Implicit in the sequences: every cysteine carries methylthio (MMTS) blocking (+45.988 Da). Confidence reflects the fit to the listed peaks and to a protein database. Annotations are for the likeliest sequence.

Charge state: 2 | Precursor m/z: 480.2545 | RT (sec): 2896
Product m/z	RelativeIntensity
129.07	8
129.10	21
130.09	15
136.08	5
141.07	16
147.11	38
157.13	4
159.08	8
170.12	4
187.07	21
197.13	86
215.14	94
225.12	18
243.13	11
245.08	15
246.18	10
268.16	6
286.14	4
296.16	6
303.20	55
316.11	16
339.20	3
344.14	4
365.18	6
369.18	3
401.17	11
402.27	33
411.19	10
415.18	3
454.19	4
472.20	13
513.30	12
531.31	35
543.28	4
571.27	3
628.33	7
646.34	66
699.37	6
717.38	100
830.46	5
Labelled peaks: y1 +K (147.11), y2 +V (246.18), y3 +G (303.20), y4 +V (402.27), y5 +E (531.31), y6 +D (646.34), y7 +A (717.38), y8 +L (830.46), b2 +EL (243.13), y1-18 (129.10), y1-17 (130.09), y5-18 (513.30), y6-18 (628.33), y7-18 (699.37), b2-18 (225.12), b3-18 (296.16), b4-18 (411.19), a2 (215.14), internal AD-28 (159.08), internal AD (187.07), internal DE (245.08), internal EVG (286.14), internal ADE (316.11), internal DEV (344.14), internal DEVG (401.17), internal ADEV (415.18)
Call: ELADEVGVK (confident)
Formula: C41H70N10O16
Monoisotopic mass: 958.4971 Da
Intensity explained: 79%
Neutral mass: 958.494 Da

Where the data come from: Sample: Marchantia polymorpha. The digesting enzyme was trypsin. Instrument used: Orbitrap Exploris 480. Fragmentation used: HCD.